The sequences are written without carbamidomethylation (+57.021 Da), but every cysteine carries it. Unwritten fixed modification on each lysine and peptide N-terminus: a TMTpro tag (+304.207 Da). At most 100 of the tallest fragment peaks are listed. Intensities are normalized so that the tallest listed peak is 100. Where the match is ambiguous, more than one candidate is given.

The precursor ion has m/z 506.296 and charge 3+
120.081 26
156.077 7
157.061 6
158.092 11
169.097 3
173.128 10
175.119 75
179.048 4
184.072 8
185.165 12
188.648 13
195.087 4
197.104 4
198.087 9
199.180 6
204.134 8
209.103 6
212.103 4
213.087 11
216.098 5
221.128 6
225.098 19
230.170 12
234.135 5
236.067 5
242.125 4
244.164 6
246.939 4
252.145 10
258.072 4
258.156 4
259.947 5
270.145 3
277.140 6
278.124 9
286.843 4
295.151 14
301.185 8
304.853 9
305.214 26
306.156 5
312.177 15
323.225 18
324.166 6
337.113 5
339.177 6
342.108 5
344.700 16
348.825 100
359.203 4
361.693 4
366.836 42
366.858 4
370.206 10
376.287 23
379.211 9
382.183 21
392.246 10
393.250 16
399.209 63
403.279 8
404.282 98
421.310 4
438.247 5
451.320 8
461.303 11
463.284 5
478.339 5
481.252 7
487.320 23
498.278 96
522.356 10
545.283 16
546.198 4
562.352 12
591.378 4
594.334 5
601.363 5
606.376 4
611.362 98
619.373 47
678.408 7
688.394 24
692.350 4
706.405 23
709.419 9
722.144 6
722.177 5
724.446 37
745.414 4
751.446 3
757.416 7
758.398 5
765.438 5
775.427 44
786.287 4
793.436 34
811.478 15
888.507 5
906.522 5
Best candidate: VTNSSIIVSHR
Match confidence: 0.99
Theoretical neutral mass: 1515.8694 Da
Backbone bonds with an ion: 9 of 10
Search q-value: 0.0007
Neutral mass: 1515.866 Da
Assignments:
* 158.092 = y1-NH3
* 175.119 = y1
* 197.104 = internal SH-CO
* 198.087 = internal TN-H2O
* 216.098 = internal TN
* 225.098 = internal SH
* 295.151 = y2-NH3
* 305.214 = tag ion
* 306.156 = internal VSH-H2O
* 312.177 = y2
* 324.166 = internal VSH
* 376.287 = a1
* 382.183 = y3-NH3
* 399.209 = y3
* 404.282 = b1
* 481.252 = y4-NH3
* 487.320 = b2-H2O
* 498.278 = y4
* 591.378 = a3
* 594.334 = y5-NH3
* 601.363 = b3-H2O
* 611.362 = y5
* 619.373 = b3
* 678.408 = a4
* 688.394 = b4-H2O
* 706.405 = b4
* 724.446 = y6
* 765.438 = a5
* 775.427 = b5-H2O
* 793.436 = b5
* 811.478 = y7
* 888.507 = b6-H2O
* 906.522 = b6

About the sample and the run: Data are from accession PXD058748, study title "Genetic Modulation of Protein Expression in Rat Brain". Source organism: Rattus norvegicus. Recorded for this sample: material: whole brain. Peptides were produced with trypsin as the protease. Instrument: Orbitrap Fusion; fragmentation: HCD.